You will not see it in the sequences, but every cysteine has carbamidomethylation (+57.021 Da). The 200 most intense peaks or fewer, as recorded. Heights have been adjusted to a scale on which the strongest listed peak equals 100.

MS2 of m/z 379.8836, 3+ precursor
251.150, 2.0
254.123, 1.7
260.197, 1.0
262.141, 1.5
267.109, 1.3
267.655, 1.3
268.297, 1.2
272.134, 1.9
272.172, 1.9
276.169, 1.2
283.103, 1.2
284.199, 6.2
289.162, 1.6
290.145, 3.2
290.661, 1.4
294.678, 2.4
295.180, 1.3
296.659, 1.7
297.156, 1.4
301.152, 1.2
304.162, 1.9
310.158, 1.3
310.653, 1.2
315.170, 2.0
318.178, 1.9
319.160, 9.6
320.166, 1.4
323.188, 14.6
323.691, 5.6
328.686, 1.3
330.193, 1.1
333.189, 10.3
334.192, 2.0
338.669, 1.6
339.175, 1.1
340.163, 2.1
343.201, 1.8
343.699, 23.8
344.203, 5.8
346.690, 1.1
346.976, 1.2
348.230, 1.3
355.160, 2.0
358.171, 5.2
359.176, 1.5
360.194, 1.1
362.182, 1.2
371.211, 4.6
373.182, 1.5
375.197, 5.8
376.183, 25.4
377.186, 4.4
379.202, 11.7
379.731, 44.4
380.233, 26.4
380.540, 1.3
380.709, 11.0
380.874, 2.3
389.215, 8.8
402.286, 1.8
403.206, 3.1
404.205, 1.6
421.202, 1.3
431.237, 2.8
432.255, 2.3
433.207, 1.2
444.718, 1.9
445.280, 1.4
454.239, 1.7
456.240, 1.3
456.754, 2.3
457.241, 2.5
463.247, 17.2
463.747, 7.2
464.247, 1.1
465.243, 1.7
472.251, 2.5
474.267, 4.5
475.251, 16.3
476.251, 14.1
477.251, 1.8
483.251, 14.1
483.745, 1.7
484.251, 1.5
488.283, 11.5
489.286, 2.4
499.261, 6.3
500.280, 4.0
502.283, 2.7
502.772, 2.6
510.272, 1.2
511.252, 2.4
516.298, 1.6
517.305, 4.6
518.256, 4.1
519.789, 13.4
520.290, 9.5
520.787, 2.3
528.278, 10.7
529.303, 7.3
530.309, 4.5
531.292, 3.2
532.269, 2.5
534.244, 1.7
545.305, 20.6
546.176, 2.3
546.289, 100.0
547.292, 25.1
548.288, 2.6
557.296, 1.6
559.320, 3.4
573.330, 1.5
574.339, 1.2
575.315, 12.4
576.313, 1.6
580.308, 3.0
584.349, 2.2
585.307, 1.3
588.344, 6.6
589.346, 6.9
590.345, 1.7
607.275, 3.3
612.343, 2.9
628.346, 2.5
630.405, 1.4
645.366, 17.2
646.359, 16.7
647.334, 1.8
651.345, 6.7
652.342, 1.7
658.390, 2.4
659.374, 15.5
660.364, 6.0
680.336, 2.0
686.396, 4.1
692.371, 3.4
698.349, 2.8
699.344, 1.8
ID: VLARPEPEAR (confidence 0.90)
Chemical formula: C49H84N16O15
Monoisotopic mass: 1136.6302 Da
Mass error: -1.1 ppm
Cleavages seen: 7 of 9
Neutral mass: 1136.629 Da
Order not shown by the fragments: E8-R10
Ions assigned:
- 463.247: y8 2+
- 519.789: y9 2+
- 520.290: y9 2+ isotope
- 463.747: y8 2+ isotope
- 284.199: b3
- 375.197: y3
- 358.171: y3-NH3
- 698.349: y6
- 472.251: y4
- 520.787: y9 2+ 2nd isotope
- 680.336: y6-H2O
- 454.239: y4-H2O
- 359.176: y3-NH3 isotope
- 301.152: y5 2+
- 464.247: y8 2+ 2nd isotope
Looks chimeric with: KPAADPAVVDR, 3+, precursor 380.21. Ions: y2 290.145, y3 389.215, y4 488.283, y5 559.320, b6 580.308, b7 651.345

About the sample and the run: Sample origin: Myxococcus xanthus. Protein cleavage by trypsin. Note that the data were acquired on Orbitrap Exploris 480 with HCD fragmentation.